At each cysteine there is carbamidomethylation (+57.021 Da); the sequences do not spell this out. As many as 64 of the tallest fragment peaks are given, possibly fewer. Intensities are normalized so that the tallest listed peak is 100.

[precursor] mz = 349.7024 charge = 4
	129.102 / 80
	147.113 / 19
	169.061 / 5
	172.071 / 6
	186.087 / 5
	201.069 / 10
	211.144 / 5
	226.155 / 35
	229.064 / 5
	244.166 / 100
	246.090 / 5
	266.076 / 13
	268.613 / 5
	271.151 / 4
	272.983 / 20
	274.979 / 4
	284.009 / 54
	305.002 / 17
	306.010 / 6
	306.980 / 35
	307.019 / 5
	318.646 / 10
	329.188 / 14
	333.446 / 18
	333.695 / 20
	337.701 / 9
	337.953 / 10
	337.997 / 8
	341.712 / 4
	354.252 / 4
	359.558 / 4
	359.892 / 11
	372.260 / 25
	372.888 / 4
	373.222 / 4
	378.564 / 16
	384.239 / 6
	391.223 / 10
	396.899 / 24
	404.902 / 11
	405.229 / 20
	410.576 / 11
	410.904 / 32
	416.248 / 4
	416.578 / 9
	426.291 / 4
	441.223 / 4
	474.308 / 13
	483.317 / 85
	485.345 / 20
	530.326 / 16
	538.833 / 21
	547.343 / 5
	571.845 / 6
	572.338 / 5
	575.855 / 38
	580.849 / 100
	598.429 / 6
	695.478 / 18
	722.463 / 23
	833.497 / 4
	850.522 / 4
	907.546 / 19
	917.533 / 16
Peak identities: 147.113 y1 +K, 244.166 y2 +P, 372.260 y3 +K, 485.345 y4 +I, 598.429 y5 +L, 695.478 y6 +P, 426.291 y7++ +R, 483.317 y8++ +N, 547.343 y9++ +Q, 575.855 y10++ +G, 384.239 y10+++, 246.090 b2 +MN, 129.102 y1-H2O, 226.155 y2-H2O, 354.252 y3-H2O, 538.833 y9-NH3++, 229.064 b2-NH3
Suggested sequence: MNGQNRPLIKPK (confidence 0.99)
Modifications: none
Calculated monoisotopic mass: 1394.7816 Da
Backbone bonds with an ion: 10 of 11
Order not fixed by the main ion series: M1-N2

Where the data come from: Species of origin: Homo sapiens. Peptides were generated by digestion with trypsin. The technique used to fragment the peptides was HCD.